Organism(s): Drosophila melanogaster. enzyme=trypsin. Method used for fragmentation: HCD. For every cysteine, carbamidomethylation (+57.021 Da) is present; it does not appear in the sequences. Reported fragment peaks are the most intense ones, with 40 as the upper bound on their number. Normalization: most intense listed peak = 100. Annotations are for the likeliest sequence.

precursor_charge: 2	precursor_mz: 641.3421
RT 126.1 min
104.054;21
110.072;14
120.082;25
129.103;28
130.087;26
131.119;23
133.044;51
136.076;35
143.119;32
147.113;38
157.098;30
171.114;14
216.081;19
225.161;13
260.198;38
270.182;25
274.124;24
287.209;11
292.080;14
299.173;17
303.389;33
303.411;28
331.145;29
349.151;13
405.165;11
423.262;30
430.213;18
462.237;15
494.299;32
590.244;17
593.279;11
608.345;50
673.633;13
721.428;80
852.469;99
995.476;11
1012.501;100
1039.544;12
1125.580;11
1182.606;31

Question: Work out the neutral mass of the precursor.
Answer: Mass (neutral) 1280.670 Da, computed as (m/z − 1.00728) × 2.

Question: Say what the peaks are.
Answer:
- y1, 147.113
- y2, 260.198
- y3, 423.262
- y4, 494.299
- y5, 608.345
- y6, 721.428
- y7, 852.469
- y8, 1012.501
- y9, 1125.580
- y10, 1182.606
- b2, 157.098
- b3, 270.182
- b4, 430.213
- y1-NH3, 130.087
- y8-NH3, 995.476
- a2, 129.103
- GL-CO internal, 143.119
- GL internal, 171.114
- LC internal, 274.124
- CM internal, 292.080
- LNA internal, 299.173
- GLC internal, 331.145
- NAY internal, 349.151
- LCM internal, 405.165
- LNAY internal, 462.237
- Imm-M, 104.054
- Imm-C(cam), 133.044
- Imm-Y, 136.076

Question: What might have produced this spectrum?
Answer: VGLCMLNAYLK, 99%

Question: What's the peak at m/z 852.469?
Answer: The ion observed at m/z 852.469 is y7. It represents the last 7 residues (MLNAYLK), charge 1+.